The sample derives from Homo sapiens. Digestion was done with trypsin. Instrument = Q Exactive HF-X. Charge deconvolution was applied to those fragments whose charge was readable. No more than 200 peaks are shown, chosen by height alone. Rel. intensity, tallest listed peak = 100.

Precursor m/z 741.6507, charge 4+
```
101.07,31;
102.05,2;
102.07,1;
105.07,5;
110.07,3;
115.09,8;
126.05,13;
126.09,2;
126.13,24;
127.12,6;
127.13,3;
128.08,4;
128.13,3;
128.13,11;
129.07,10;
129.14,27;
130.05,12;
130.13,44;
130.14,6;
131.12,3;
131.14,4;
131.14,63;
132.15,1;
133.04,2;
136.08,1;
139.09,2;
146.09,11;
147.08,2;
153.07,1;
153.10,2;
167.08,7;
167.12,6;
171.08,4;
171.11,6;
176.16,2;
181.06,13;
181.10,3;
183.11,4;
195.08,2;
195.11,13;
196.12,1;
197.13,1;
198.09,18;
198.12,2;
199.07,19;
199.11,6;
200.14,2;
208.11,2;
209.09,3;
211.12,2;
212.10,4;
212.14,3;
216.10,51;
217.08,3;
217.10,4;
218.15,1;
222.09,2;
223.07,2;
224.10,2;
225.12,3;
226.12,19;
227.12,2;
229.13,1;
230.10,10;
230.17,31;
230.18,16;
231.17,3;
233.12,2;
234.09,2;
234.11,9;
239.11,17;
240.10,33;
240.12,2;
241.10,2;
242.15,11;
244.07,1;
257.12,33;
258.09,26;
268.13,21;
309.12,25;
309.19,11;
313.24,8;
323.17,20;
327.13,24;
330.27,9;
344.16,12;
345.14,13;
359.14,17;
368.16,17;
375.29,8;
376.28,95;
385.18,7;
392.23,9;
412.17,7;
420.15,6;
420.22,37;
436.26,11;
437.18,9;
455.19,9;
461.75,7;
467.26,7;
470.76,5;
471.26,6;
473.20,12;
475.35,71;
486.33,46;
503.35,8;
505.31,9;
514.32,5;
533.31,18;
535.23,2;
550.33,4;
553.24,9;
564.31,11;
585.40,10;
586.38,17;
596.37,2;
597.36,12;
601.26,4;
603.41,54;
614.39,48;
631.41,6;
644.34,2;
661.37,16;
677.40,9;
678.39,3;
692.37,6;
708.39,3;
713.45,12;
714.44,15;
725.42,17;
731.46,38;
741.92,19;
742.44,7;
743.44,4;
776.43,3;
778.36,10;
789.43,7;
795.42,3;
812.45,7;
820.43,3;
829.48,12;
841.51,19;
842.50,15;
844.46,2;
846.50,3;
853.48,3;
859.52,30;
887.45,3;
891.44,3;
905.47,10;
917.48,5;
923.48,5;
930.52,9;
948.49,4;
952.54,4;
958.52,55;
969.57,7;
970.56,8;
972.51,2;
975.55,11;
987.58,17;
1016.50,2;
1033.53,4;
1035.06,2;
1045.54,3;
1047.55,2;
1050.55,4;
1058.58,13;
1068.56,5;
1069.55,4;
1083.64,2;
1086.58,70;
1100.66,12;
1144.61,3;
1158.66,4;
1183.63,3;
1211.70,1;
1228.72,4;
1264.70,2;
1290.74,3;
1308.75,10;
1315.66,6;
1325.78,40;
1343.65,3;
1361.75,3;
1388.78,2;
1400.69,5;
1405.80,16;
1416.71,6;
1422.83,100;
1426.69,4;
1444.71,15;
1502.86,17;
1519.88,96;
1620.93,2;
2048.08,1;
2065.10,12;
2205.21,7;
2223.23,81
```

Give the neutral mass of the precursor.
That works out to 2962.574 Da: (m/z − 1.00728) × 4.

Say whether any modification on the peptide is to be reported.
Yes. Modification(s): acetylation on the N-terminus, a TMT 6/10/11-plex tag on K6, carbamidomethylation on C9 and a TMT 6/10/11-plex tag on K21.

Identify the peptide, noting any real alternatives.
[Acetyl]-SSQQQK[TMT6plex]QPC[Carbamidomethyl]TPPPQLQQQQVK[TMT6plex]
Est. probability: 0.99

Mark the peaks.
101.07 Q immonium, 102.05 a1, 102.07 Q immonium iso1, 126.13 reporter ion, 127.12 reporter ion, 127.13 reporter ion, 128.13 reporter ion, 128.13 reporter ion, 129.14 reporter ion, 130.13 reporter ion, 130.14 reporter ion, 131.14 reporter ion, 131.14 reporter ion, 132.15 reporter ion iso1, 133.04 C(cam) immonium, 167.12 internal PP-CO, 171.11 internal TP-CO, 181.10 internal TP-H2O, 195.11 internal PP, 196.12 internal PP iso1, 198.09 internal SQ-H2O, 198.12 internal QP-CO, 199.07 b2-H2O, 199.11 internal TP, 216.10 internal SQ, 217.08 b2, 217.10 internal SQ iso1, 226.12 internal QP, 227.12 internal QP iso1, 229.13 internal QQ-CO, 230.10 internal PC[Carbamidomethyl]-CO, 230.17 tag ion, 231.17 tag ion iso1, 242.15 internal QL, 257.12 internal QQ, 258.09 internal PC[Carbamidomethyl], 323.17 internal PPQ, 327.13 b3-H2O, 344.16 internal SQQ, 345.14 b3, 359.14 internal PC[Carbamidomethyl]T, 376.28 y1, 385.18 internal QQQ, 420.22 internal PPPQ, 436.26 internal PPQL, 455.19 b4-H2O, 467.26 internal PQLQ, 470.76 b6-H2O^2, 471.26 b6-H2O^2 iso1, 473.20 b4, 475.35 y2, 486.33 internal QK[TMT6plex], 533.31 internal PPPQL, 553.24 internal PC[Carbamidomethyl]TPP, 564.31 internal PPQLQ, 585.40 y3-H2O, 586.38 y3-NH3, 601.26 b5, 603.41 y3, 614.39 internal QQK[TMT6plex], 661.37 internal PPPQLQ, 692.37 internal PPQLQQ, 713.45 y4-H2O, 714.44 y4-NH3, 731.46 y4, 742.44 internal QQQK[TMT6plex], 743.44 internal QQQK[TMT6plex] iso1, 842.50 y5-NH3, 859.52 y5, 930.52 a6, 958.52 b6, 970.56 y6-NH3, 987.58 y6, 1058.58 a7, 1068.56 b7-H2O, 1069.55 b7-NH3, 1083.64 y7-NH3, 1086.58 b7, 1100.66 y7, 1183.63 b8, 1211.70 y8-NH3, 1228.72 y8, 1308.75 y9-NH3, 1315.66 a9, 1325.78 y9, 1343.65 b9, 1405.80 y10-NH3, 1416.71 a10, 1422.83 y10, 1426.69 b10-H2O, 1444.71 b10, 1502.86 y11-NH3, 1519.88 y11, 1620.93 y12

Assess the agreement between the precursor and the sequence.
We calculate m/z 741.6498, so the error is +1.2 ppm.

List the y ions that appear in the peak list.
y1, y2, y3, y4, y5, y6, y7, y8, y9, y10, y11 and y12.

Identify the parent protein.
Cornifin-B (SPRR1B, P22528), residues 2 to 22.

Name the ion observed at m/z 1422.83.
Identity of m/z 1422.83: y10 - the last 10 residues (PPQLQQQQVK), charge 1+.